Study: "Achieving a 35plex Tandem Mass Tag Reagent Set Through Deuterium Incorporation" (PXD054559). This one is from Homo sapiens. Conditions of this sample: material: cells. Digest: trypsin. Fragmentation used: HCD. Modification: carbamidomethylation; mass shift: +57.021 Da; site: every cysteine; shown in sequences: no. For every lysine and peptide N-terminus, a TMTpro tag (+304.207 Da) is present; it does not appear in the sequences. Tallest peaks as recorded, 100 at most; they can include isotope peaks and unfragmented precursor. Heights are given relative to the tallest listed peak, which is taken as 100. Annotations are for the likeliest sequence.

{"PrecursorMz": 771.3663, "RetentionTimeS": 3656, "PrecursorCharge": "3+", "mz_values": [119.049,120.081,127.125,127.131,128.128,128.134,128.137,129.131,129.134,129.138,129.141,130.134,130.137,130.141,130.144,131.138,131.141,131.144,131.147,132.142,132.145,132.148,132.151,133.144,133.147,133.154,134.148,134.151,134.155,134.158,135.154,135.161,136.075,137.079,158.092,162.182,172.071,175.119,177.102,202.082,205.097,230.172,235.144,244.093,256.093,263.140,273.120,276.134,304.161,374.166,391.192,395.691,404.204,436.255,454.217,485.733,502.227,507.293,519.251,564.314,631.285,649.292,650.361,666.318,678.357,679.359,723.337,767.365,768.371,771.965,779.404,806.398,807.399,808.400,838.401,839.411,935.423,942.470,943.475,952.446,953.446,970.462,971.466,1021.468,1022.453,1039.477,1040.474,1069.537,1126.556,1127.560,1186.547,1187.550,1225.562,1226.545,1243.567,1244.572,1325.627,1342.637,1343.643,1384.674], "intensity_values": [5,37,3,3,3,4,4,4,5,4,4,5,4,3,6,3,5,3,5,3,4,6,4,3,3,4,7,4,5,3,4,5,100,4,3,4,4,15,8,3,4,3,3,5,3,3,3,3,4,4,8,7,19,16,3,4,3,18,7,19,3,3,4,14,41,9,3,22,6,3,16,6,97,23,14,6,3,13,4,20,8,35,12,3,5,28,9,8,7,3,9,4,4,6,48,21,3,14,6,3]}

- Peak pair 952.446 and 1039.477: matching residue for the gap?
  The gap comes to 87.031. The residue that fits is serine (S), residue mass 87.032.

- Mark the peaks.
  immonium F	120.08
tag reporter	127.13
tag reporter	127.13
tag reporter	128.13
tag reporter	128.13
tag reporter	128.14
tag reporter	129.13
tag reporter	129.13
tag reporter	129.14
tag reporter	129.14
tag reporter	130.13
tag reporter	130.14
tag reporter	130.14
tag reporter	130.14
tag reporter	131.14
tag reporter	131.14
tag reporter	131.14
tag reporter	131.15
tag reporter	132.14
tag reporter	132.15
tag reporter	132.15
tag reporter	132.15
tag reporter	133.14
tag reporter	133.15
tag reporter	133.15
tag reporter	134.15
tag reporter	134.15
tag reporter	134.16
tag reporter	134.16
tag reporter	135.15
tag reporter	135.16
immonium Y	136.08
immonium Y isotope	137.08
y1-NH3	158.09
int(GN)	172.07
y1	175.12
int(GF-CO)	177.10
int(SN)	202.08
int(GF)	205.10
int(YV-CO)	235.14
int(NE)	244.09
int(YV)	263.14
int(SNA)	273.12
int(FQ)	276.13
y2	304.16
y3-NH3	374.17
y3	391.19
b1	436.26
y4-NH3	502.23
b2	507.29
y4	519.25
b3	564.31
y5-NH3	649.29
a4	650.36
y5	666.32
b4	678.36
b4 isotope	679.36
y6	767.37
y6 isotope	768.37
a5	779.40
b5	807.40
b5 isotope	808.40
y7	838.40
y7 isotope	839.41
y8-NH3	935.42
a6	942.47
a6 isotope	943.48
y8	952.45
y8 isotope	953.45
b6	970.46
b6 isotope	971.47
y9-H2O	1021.47
y9-NH3	1022.45
y9	1039.48
y9 isotope	1040.47
b7	1069.54
b8	1126.56
b8 isotope	1127.56
y10	1186.55
y10 isotope	1187.55
y11-H2O	1225.56
y11-NH3	1226.55
y11	1243.57
y11 isotope	1244.57
y12	1342.64
y12 isotope	1343.64

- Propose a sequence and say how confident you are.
    MAGNEYVGFSNATFQSER | 0.99

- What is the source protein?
  Glutaminase kidney isoform, mitochondrial (GLS, O94925), residues 365 to 382.

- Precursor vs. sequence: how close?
  m/z calculated: 771.3694. Resulting error: -4.0 ppm.

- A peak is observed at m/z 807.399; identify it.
  mz=807.399; ion=b5; description=the first 5 residues (MAGNE), charge 1+

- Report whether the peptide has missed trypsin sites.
  No missed sites.